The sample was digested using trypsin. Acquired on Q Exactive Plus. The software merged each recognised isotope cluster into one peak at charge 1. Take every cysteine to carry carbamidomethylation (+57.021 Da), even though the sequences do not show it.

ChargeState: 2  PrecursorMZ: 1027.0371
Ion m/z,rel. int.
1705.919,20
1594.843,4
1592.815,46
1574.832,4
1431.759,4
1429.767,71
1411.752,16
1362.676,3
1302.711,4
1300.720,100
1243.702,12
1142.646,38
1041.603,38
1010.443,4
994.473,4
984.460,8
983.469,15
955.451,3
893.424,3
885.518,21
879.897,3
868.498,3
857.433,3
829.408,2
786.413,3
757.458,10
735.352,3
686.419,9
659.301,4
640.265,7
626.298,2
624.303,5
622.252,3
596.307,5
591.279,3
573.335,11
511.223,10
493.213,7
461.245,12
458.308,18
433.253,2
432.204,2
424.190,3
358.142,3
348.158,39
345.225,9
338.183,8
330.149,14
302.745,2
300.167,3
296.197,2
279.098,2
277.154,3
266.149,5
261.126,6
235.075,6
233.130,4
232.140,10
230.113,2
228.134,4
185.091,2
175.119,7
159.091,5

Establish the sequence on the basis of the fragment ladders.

Precursor (2+) at m/z 1027.0371: neutral mass 2052.060 Da.

The y-ion series, read from the C-terminus, with a start of 19.018 (water plus a proton):
y1 175.119: +156.101 = R
y2 232.140: +57.021 = G
y3 345.225: +113.085 = L/I
y4 458.308: +113.083 = L/I
y5 573.335: +115.027 = D
y6 686.419: +113.084 = L/I
y7 757.458: +71.039 = A
y8 885.518: +128.060 = Q
y(n) 1041.603: +156.085 = maybe R, or G + V; order not shown
y(n) 1142.646: +101.043 = T
y(n) 1243.702: +101.056 = T
y(n) 1300.720: +57.018 = G
y(n) 1429.767: +129.047 = E
y(n) 1592.815: +163.048 = Y
y(n) 1705.919: +113.104 = L/I
Remainder from the last y ion to MH+: 347.15 = an unassigned stretch

Take a proton (1.007) as the start and read the b series from the N-terminus:
b(n) 348.158: +347.151 = an unassigned stretch
b(n) 461.245: +113.087 = L/I
b(n) 624.303: +163.058 = Y

Putting the steps together: (347.151 Da)LYEGTT(156.085 Da)QALDLLGR. This is not a full sequence. I and L are not distinguished.

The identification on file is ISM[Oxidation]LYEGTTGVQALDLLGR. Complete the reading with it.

Gap 347.151 -> ISM[Oxidation] (347.151)
Gap 156.085 -> GV (156.090)
Total: 2052.056 Da calculated, 2052.060 Da from the precursor.

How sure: 0.99
Assignments: 175.119 y1; 228.134 int. VQ; 232.140 y2; 233.130 int. M[Oxidation]L-CO; 235.075 int. SM[Oxidation]; 261.126 int. M[Oxidation]L; 277.154 int. LY; 330.149 b3-H2O; 345.225 y3; 348.158 b3; 424.190 int. M[Oxidation]LY; 433.253 a4; 458.308 y4; 461.245 b4; 511.223 int. SM[Oxidation]LY; 573.335 y5; 596.307 a5; 624.303 b5; 686.419 y6; 757.458 y7; 868.498 y8-NH3; 885.518 y8; 1041.603 y10; 1142.646 y11; 1243.702 y12; 1300.720 y13; 1411.752 y14-H2O; 1429.767 y14; 1574.832 y15-H2O; 1592.815 y15; 1705.919 y16